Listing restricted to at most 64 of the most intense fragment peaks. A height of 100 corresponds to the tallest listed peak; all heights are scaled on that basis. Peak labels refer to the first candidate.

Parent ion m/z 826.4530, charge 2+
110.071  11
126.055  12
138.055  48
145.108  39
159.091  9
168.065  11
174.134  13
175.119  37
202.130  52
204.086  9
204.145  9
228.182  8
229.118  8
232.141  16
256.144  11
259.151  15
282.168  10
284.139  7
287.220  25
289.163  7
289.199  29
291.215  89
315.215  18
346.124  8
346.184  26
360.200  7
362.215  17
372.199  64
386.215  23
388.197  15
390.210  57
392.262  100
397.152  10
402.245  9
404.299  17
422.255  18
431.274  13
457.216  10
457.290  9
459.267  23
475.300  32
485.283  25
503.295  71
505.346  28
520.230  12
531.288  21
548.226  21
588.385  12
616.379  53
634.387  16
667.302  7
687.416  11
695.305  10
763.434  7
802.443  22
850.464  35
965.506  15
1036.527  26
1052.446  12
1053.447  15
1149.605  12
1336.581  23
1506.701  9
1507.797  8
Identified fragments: 291.215 y1 +K[iTRAQ4plex], 392.262 y2 +T, 505.346 y3 +I, 634.387 y4 +E, 763.434 y5 +E, 850.464 y6 +S, 1036.527 y8 +AD, 1149.605 y9 +L, 232.141 b1 +[iTRAQ4plex]-S, 289.163 b2 +G, 390.210 b3 +T, 503.295 b4 +L, 616.379 b5 +L, 687.416 b6 +A, 802.443 b7 +D, 372.199 b3-H2O, 485.283 b4-H2O, 204.145 a1, 362.215 a3, 475.300 a4, 588.385 a5, 346.124 SEE internal, 145.108 tag ion
Top candidate: [iTRAQ4plex]-SGTLLADSEEITK[iTRAQ4plex]
Posterior probability: 0.99
Alternatives: none close
Elemental formula: C65[13C]6H122N16[15N]2O26 | Calculated monoisotopic mass: 1650.8920 Da | Matched intensity: 53% | Bond coverage: 12 of 12 | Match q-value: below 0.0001 | Source protein: Fascin-3 (Fscn3, Q9QXW4)

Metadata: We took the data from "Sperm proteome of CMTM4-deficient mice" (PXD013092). Sample from Mus musculus. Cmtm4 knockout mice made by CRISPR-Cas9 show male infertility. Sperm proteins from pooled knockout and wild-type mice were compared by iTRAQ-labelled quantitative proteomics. Sample conditions: material: sperm; itraq mix: Cmtm4 knockout and wild type. The protease used was trypsin. Acquisition was done on Q Exactive.